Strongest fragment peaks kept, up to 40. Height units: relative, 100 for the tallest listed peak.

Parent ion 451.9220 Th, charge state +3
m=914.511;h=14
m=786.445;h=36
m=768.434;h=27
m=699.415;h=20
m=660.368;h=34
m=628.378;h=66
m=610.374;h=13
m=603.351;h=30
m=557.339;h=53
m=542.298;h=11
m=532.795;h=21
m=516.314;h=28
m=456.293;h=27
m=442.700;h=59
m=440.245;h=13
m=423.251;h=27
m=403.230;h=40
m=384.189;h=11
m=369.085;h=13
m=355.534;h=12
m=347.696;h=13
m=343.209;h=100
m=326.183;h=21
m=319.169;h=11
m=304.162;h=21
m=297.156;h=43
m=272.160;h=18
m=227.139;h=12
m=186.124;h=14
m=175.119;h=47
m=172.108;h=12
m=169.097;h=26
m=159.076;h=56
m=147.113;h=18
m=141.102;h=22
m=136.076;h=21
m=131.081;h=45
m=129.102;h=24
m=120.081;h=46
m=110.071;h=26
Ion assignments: y1 (175.119), y3 (343.209), y3++ (172.108), y4 (456.293), y5 (557.339), y6 (628.378), y7 (699.415), y8 (786.445), y9 (914.511), b2 (159.076), b3 (272.160), y3-NH3 (326.183), y8-H2O (768.434), y11-H2O++ (532.795), a2 (131.081), int. PA-CO (141.102), int. PA (169.097), int. PAQ (297.156), int. PAQS (384.189)
Top hit: SALPAQSAATLPAR (high)
Modifications: none | Monoisotopic mass: 1352.7412 Da | Error: +2.2 ppm | Backbone bonds with an ion: 10 of 13 | Protein match: Spectrin beta chain (Sptbn1, A6JQC5) | Residues: 2177-2190 | Protein's organism: Rattus norvegicus | Measured neutral mass: 1352.744 Da | Residues whose order the peaks leave open: S1-A2, P4-A5, P12-A13

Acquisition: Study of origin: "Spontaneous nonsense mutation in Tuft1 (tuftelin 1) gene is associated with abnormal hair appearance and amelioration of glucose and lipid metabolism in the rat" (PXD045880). The sample derives from Rattus norvegicus. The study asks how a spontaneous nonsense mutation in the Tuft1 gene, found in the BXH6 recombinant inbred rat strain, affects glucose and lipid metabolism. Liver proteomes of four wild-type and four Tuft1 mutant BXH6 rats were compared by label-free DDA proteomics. Sample conditions: strain: BXH6 recombinant inbred; material: liver; genotype: wild type. Enzymatic digestion was performed using trypsin. Data were collected with HCD fragmentation on Orbitrap Exploris 480.